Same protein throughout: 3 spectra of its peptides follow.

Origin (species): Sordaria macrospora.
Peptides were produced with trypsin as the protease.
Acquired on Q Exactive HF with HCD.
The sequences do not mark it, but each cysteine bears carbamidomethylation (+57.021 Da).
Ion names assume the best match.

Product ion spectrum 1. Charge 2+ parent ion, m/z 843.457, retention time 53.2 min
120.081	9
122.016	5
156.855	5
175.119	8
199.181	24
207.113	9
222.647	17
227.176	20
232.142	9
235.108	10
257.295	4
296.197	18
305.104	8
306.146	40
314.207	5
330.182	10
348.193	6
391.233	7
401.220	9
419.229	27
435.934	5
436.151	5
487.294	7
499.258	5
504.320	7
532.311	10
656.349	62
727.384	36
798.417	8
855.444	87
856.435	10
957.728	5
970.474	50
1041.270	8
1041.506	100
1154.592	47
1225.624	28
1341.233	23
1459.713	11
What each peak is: 175.119 y1 +R, 232.142 y2 +G, 656.349 y6, 727.384 y7 +A, 798.417 y8 +A, 855.444 y9 +G, 970.474 y10 +D, 1041.506 y11 +A, 1154.592 y12 +I, 1225.624 y13 +A, 1459.713 y15 +SF, 227.176 b2 +LL, 314.207 b3 +S, 532.311 b5 +FA, 296.197 b3-18, 199.181 a2, 504.320 a5, 207.113 SF-28 internal, 235.108 SF internal, 306.146 SFA internal, 330.182 LSF-18 internal, 348.193 LSF internal, 419.229 LSFA internal, 120.081 immonium F
Putative peptide: LLSFAIADGAAPNNVGR
Match confidence: 99%
Also possible: nothing close

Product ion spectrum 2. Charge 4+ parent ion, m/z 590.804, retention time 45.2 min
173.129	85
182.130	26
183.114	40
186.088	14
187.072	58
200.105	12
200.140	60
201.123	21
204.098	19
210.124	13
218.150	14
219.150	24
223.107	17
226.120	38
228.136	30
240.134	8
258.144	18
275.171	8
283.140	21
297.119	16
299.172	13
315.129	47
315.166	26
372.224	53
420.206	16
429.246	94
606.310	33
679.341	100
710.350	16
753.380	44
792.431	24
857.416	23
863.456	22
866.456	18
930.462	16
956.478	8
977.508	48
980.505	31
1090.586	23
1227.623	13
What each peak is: 275.171 y2 +QK, 372.224 y3 +P, 429.246 y4 +G, 679.341 y6 +SY, 792.431 y7 +L, 863.456 y8 +A, 977.508 y9 +N, 1090.586 y10 +I, 187.072 b2 +DA, 315.129 b3 +Q, 258.144 y2-17, 297.119 b3-18, 186.088 NA internal, 200.105 AQ internal, 200.140 QV-28 internal, 226.120 PQ internal, 228.136 QV internal, 283.140 GPQ internal, 299.172 AQV internal
Putative peptide: DAQVFSDKLEHINALSYGPQK
Match confidence: 99%
Also possible: nothing close
Probable second peptide in the scan: SLNLFSVSDAK (2+, m/z 590.81): 201.123 b2, 218.150 y2, 315.166 b3, 420.206 y4, 606.310 y6, 753.380 y7, 980.505 y9

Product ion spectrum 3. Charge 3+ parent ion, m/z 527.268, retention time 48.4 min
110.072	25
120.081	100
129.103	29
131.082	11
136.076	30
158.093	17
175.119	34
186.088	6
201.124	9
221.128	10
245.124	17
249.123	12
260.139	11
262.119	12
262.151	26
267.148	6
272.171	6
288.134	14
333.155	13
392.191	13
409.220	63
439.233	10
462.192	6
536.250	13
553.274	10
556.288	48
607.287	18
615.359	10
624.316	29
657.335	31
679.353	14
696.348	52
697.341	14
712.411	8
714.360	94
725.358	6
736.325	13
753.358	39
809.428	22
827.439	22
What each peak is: 175.119 y1 +R, 262.151 y2 +S, 409.220 y3 +F, 556.288 y4 +F, 657.335 y5 +T, 714.360 y6 +G, 827.439 y7 +I, 439.233 b3 +KYF, 553.274 b4 +N, 624.316 b5 +A, 753.358 b6 +E, 158.093 y1-17, 245.124 y2-17, 392.191 y3-17, 696.348 y6-18, 809.428 y7-18, 536.250 b4-17, 607.287 b5-17, 736.325 b6-17, 725.358 a6, 186.088 NA internal, 221.128 TF-28 internal, 249.123 TF internal, 262.119 FN internal, 333.155 FNA internal, 120.081 immonium F, 136.076 immonium Y
Putative peptide: KYFNAEIGTFFSR
Match confidence: 99%
Also possible: nothing close

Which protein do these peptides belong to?
Alanine--tRNA ligase (ALA1, A0A8S8ZG11).

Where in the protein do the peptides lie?
LLSFAIADGAAPNNVGR (448-464), KYFNAEIGTFFSR (481-493), DAQVFSDKLEHINALSYGPQK (904-924).

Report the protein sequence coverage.
The coverage comes to 51 of 1102 residues, or 5%.